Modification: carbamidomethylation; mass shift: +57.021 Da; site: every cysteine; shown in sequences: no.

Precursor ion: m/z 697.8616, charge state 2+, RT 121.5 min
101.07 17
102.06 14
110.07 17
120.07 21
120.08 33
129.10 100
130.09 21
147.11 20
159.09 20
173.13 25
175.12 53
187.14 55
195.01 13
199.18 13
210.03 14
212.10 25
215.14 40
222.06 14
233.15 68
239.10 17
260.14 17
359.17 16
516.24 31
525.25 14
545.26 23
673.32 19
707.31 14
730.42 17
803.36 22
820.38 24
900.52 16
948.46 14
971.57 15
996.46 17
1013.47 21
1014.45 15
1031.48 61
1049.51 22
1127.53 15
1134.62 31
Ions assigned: 120.07 = y1 +T, 233.15 = y2 +I, 545.26 = b5, 673.32 = b6 +Q, 820.38 = b7 +F, 1049.51 = b9 +QT, 102.06 = y1-18, 215.14 = y2-18, 803.36 = b7-17, 1031.48 = b9-18, 173.13 = a2, 101.07 = immonium Q, 120.08 = immonium F
Rank 1: LSTNEQFQTLIT - very high
Mods: none | Chemical formula: C61H99N15O22 | Calculated mass: 1393.7089 Da | Precursor error: -0.2 ppm | Backbone bonds with an ion: 6 of 11 | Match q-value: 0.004 | Neutral mass: 1393.709 Da

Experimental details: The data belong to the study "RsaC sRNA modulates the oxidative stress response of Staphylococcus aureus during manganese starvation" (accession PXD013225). Organism(s): Staphylococcus aureus. Cytoplasmic protein extracts from cells grown 6 h, trypsin digestion, label-free spectral count nanoLC-MS/MS (TripleTOF 5600 or Q Exactive), in triplicate. Experimental condition: material: cytoplasmic proteins; method: label-free nanoLC-MS/MS. The peptides come from proteins digested with trypsin.